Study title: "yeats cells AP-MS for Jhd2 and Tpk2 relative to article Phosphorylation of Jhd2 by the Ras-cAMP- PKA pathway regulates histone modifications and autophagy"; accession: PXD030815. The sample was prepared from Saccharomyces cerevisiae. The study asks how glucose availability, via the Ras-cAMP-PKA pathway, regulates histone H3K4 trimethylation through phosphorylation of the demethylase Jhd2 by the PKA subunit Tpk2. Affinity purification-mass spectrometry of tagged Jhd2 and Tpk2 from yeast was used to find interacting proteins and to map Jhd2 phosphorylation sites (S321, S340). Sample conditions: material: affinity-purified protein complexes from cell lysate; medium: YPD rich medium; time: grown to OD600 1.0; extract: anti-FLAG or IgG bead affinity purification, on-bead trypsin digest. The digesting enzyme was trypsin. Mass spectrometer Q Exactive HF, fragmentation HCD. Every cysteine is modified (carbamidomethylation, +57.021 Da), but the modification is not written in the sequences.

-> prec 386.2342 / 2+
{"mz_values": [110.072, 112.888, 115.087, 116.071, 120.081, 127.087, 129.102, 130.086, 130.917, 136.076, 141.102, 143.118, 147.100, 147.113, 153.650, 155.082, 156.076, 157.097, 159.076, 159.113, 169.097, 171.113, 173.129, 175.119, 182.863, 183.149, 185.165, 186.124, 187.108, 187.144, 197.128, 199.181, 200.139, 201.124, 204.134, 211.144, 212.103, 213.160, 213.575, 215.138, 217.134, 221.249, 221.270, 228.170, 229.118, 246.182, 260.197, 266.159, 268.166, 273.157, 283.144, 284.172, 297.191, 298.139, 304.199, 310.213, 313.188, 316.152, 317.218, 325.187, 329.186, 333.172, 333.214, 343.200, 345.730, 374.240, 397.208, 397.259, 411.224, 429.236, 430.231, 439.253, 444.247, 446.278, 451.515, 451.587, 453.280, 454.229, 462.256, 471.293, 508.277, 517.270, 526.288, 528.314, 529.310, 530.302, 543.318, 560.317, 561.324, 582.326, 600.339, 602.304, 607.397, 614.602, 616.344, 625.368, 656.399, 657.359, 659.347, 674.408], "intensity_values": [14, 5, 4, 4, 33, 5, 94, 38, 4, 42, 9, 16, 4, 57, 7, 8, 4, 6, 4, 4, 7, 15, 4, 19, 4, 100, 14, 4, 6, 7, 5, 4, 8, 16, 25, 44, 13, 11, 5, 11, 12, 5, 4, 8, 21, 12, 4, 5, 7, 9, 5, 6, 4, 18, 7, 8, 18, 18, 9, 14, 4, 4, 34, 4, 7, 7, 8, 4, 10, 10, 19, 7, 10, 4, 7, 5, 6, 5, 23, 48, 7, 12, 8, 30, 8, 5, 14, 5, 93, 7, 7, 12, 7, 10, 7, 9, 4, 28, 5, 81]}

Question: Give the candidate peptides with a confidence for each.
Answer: PLVESVK (very strong, 99%)

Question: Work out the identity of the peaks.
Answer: 129.10 y1-H2O; 130.09 y1-NH3; 147.11 y1; 183.15 a2; 211.14 b2; 228.17 y2-H2O; 246.18 y2; 298.14 int(VES-H2O); 310.21 b3; 316.15 int(VES); 333.21 y3; 429.24 int(LVES); 439.25 b4; 444.25 y4-H2O; 462.26 y4; 508.28 b5-H2O; 526.29 b5; 543.32 y5-H2O; 561.32 y5; 656.40 y6-H2O; 674.41 y6

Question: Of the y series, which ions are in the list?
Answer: y1, y2, y3, y4, y5 and y6.

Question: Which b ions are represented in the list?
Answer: b2, b3, b4 and b5.

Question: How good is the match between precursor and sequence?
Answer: The error is +0.1 ppm relative to the theoretical m/z of 386.2342.

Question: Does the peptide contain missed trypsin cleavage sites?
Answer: The peptide contains none.